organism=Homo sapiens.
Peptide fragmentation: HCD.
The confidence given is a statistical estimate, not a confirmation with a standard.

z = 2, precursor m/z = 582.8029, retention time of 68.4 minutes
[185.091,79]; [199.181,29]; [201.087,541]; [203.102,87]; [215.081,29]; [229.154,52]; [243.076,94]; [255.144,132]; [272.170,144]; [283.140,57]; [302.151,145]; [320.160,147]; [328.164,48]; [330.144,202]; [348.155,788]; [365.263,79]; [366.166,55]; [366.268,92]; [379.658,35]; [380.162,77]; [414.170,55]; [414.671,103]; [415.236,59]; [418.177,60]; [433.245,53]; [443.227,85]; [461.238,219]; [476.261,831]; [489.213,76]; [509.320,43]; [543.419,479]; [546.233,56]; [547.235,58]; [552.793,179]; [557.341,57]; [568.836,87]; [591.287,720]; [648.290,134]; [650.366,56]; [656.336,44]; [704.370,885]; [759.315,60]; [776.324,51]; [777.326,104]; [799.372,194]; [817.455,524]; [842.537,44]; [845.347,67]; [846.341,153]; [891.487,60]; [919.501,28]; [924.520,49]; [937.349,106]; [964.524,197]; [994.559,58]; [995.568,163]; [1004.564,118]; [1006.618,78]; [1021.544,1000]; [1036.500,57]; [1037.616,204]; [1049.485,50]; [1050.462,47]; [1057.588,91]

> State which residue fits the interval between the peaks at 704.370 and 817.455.
A difference of 113.085 is observed; it matches leucine or isoleucine (L/I), residue mass 113.084.

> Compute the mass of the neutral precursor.
Result 1163.591 Da; calc: (m/z − 1.00728) × 2.

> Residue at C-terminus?
Arginine, R.

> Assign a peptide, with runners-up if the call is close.
[Acetyl]-TGFILDGFPR
Probability: 99%
Close rivals: none

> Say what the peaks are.
201.087 b2+
255.144 y2-NH3+
272.170 y2+
302.151 internal GFP
320.160 a3+
330.144 b3-H2O+
348.155 b3+
433.245 a4+
443.227 b4-H2O+
461.238 b4+
476.261 y4+
591.287 y5+
704.370 y6+
817.455 y7+
964.524 y8+
1021.544 y9+

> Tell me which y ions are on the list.
y2, y4, y5, y6, y7, y8 and y9.

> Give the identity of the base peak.
The peak at m/z 1021.544 is assigned to y9+, which represents the last 9 residues (GFILDGFPR), charge 1+.

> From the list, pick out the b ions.
b2, b3 and b4.

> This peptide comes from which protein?
Adenylate kinase 9 (AK9, Q5TCS8), residues 1119 to 1128.